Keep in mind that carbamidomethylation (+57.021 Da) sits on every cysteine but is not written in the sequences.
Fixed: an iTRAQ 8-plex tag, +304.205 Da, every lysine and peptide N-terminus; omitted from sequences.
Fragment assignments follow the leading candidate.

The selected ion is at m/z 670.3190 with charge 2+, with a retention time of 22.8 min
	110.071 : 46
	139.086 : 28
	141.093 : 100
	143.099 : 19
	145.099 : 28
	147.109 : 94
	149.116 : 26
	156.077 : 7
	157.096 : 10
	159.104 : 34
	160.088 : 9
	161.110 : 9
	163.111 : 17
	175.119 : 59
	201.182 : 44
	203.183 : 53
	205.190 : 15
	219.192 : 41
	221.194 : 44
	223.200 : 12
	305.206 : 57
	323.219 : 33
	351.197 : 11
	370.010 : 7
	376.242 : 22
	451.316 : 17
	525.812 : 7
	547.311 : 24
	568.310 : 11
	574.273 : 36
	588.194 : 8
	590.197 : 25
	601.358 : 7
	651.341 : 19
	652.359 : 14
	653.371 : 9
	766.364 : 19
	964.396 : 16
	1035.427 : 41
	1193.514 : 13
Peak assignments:
m/z 175.119: y_1 +R
m/z 574.273: y_4 +FHD
m/z 964.396: y_8
m/z 376.242: b_1 +A
m/z 651.341: b_4 +GMS
m/z 766.364: b_5 +D
m/z 110.071: imm H
Match: AGMSDFHDR
Match probability: 98%
Backbone bonds with an ion: 4 of 8
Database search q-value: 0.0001
Source protein: Metalloendopeptidase (C7M84_020532, A0A3R7QAF3)
Position in protein: 91-99
Termini: one end was not made by the enzyme
Residues whose order the peaks leave open: G2-S4, F6-D8

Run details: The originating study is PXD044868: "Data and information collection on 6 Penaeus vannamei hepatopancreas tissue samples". Sample: Penaeus vannamei. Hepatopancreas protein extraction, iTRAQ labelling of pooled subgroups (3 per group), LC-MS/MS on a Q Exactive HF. Enzyme used for proteolysis: trypsin. What were the spectra measured on? Q Exactive HF.